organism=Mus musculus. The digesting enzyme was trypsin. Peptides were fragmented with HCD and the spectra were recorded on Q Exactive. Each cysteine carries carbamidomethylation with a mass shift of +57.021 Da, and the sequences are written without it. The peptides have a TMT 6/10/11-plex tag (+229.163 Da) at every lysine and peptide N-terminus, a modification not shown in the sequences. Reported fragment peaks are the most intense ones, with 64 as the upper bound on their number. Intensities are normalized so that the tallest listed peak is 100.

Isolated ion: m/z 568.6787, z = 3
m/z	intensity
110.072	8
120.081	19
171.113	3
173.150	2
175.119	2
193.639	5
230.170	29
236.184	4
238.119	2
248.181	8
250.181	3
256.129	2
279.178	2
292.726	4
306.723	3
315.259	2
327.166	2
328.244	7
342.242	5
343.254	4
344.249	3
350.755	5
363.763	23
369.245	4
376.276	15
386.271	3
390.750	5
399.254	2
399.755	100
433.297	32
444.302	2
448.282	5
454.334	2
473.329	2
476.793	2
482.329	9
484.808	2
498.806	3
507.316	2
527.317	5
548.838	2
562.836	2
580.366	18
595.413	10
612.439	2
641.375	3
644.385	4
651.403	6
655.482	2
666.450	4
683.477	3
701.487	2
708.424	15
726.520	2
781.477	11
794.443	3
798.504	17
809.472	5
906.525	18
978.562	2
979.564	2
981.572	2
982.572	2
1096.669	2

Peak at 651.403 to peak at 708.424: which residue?
Observed 57.021, residue mass 57.021, matched to glycine (G).

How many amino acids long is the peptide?
12 residues in total.

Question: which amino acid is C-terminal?
The residue is lysine (K).

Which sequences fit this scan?
RLLADPTGAFGK, confident

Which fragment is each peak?
immonium F: 120.08
b1^2: 193.64
tag ion: 230.17
PTG-H2O internal: 238.12
b2^2: 250.18
PTG internal: 256.13
b3^2: 306.72
PTGA internal: 327.17
b4^2: 342.24
y1: 376.28
b1: 386.27
b5-H2O^2: 390.75
b5^2: 399.76
y2: 433.30
b6^2: 448.28
b2-NH3: 482.33
b7^2: 498.81
b8^2: 527.32
b9^2: 562.84
y3: 580.37
b3-NH3: 595.41
b3: 612.44
y4: 651.40
a4: 655.48
b4-NH3: 666.45
b4: 683.48
y5: 708.42
b5-NH3: 781.48
b5: 798.50
y6: 809.47
y7: 906.53

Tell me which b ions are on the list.
b1, b2, b3, b4, b5, b6, b7, b8 and b9.

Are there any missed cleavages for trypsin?
The sequence shows 1: after R1.

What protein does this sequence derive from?
Peroxiredoxin-5, mitochondrial (Prdx5, P99029), residues 144 to 155.